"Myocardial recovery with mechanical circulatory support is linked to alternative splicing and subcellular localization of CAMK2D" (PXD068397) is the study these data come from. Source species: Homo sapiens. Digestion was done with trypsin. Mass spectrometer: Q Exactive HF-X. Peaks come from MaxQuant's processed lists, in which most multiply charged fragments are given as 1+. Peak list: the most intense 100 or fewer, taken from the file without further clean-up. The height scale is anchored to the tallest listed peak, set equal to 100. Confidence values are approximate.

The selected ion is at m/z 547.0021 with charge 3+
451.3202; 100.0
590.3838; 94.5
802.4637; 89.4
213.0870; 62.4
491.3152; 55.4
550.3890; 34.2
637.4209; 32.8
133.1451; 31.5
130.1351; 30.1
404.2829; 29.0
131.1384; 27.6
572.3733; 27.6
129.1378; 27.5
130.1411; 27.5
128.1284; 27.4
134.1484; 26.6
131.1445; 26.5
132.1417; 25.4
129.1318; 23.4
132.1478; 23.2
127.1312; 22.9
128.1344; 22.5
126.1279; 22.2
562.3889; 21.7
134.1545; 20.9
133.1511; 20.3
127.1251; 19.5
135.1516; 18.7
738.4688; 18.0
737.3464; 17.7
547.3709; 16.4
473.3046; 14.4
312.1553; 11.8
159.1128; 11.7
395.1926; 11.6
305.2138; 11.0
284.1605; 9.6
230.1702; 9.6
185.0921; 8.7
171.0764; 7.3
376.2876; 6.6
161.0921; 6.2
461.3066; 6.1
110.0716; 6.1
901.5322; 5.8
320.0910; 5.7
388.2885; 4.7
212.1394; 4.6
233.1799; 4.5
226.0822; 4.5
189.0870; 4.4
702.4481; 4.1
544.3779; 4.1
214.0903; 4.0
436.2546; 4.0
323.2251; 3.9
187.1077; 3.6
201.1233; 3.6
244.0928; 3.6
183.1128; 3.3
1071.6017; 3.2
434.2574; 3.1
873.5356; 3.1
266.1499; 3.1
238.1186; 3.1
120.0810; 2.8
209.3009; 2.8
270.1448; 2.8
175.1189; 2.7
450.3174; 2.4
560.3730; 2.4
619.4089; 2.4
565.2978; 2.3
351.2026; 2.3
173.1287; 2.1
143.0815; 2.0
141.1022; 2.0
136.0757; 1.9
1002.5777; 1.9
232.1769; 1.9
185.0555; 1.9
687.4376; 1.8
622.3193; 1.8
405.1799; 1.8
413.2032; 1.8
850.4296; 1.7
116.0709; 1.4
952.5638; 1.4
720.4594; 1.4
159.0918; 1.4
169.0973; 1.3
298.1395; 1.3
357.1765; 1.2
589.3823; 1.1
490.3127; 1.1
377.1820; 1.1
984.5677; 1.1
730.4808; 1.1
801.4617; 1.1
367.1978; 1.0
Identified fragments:
- 451.3202: y1
- 550.3890: y2
- 637.4209: y3
- 738.4688: y4
- 952.5638: y6
- 404.2829: b1
- 491.3152: b2
- 590.3838: b3
- 687.4376: b4
- 802.4637: b5
- 901.5322: b6
- 1002.5777: b7
- 619.4089: y3-H2O
- 720.4594: y4-H2O
- 473.3046: b2-H2O
- 572.3733: b3-H2O
- 984.5677: b7-H2O
- 1071.6017: b8-H2O
- 376.2876: a1
- 562.3889: a3
- 873.5356: a6
- 159.1128: int SV-CO
- 161.0921: int TS-CO
- 169.0973: int SV-H2O
- 171.0764: int TS-H2O
- 173.1287: int VT-CO
- 183.1128: int VT-H2O
- 185.0921: int PD-CO
- 187.1077: int SV
- 189.0870: int TS
- 201.1233: int VT
- 213.0870: int PD
- 266.1499: int SVP-H2O
- 284.1605: int SVP
- 312.1553: int VPD
- 413.2032: int PDVT
- 305.2138: cleaved tag
- 126.1279: tag reporter
- 127.1251: tag reporter
- 127.1312: tag reporter
- 128.1284: tag reporter
- 128.1344: tag reporter
- 129.1318: tag reporter
- 129.1378: tag reporter
- 130.1351: tag reporter
- 130.1411: tag reporter
- 131.1384: tag reporter
- 131.1445: tag reporter
- 132.1417: tag reporter
- 132.1478: tag reporter
- 133.1451: tag reporter
- 133.1511: tag reporter
- 134.1484: tag reporter
- 134.1545: tag reporter
- 135.1516: tag reporter
- 214.0903: int PD+i
Proposed sequence: (tmtpro)-VSVPDVTSVK(tmtpro)
Reliability: 0.99
Precursor mass error: -0.3 ppm | Cleavages seen: 9 of 9 | Protein: Titin (TTN, Q8WZ42) | Order taken from the database: none